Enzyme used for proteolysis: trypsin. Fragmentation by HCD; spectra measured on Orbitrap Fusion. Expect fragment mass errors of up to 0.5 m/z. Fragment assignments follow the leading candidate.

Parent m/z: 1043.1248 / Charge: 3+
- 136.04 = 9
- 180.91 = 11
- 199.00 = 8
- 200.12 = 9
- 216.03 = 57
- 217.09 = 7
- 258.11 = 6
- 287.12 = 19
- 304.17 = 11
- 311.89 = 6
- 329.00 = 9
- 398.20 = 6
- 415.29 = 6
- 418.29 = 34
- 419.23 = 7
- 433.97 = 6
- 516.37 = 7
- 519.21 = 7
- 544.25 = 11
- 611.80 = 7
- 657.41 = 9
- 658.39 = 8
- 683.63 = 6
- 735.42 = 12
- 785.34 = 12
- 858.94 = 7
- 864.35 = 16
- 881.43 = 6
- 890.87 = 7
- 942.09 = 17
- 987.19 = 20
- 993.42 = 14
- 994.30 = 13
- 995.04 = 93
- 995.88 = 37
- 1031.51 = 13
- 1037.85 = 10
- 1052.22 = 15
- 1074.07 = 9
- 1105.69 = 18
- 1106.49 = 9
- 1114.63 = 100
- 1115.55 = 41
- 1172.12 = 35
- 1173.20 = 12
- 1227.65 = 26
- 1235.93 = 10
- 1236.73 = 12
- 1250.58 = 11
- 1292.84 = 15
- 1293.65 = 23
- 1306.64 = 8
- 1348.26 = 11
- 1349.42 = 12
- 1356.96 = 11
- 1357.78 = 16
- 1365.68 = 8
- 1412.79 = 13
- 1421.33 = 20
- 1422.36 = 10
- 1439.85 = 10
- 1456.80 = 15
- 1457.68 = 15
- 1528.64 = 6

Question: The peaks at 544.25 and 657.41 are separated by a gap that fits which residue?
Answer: The difference is 113.16, which corresponds to leucine or isoleucine (L/I), residue mass 113.08.

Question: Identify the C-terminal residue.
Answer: The residue is lysine (K).

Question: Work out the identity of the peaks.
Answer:
m/z 418.29: y4
m/z 519.21: y5
m/z 735.42: y7
m/z 864.35: y8
m/z 993.42: y9
m/z 1106.49: y10
m/z 1250.58: y12
m/z 1365.68: y13
m/z 683.63: y13++
m/z 1528.64: y14
m/z 1114.63: y20++
m/z 1172.12: y21++
m/z 1235.93: y22++
m/z 1292.84: y23++
m/z 1356.96: y24++
m/z 1421.33: y25++
m/z 1456.80: y26++
m/z 216.03: b2
m/z 287.12: b3
m/z 415.29: b4
m/z 544.25: b5
m/z 657.41: b6
m/z 785.34: b7
m/z 304.17: y3-NH3
m/z 1105.69: y20-H2O++
m/z 1348.26: y24-H2O++
m/z 398.20: b4-NH3
m/z 516.37: a5
m/z 136.04: Y immonium
m/z 419.23: y4 13C

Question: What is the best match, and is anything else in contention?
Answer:
- SQAQELQDPSQHSYYDSGLEESETPSSK (prob. 99%)

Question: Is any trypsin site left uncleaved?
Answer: Zero missed sites.

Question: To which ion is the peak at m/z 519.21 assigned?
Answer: Peak at m/z 519.21, assigned y5: the last 5 residues (TPSSK), charge 1+.

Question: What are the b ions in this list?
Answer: b2, b3, b4, b5, b6 and b7.

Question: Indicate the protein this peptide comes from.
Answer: Protocadherin 1 (Pcdh1, F7BJK1), residues 884 to 911.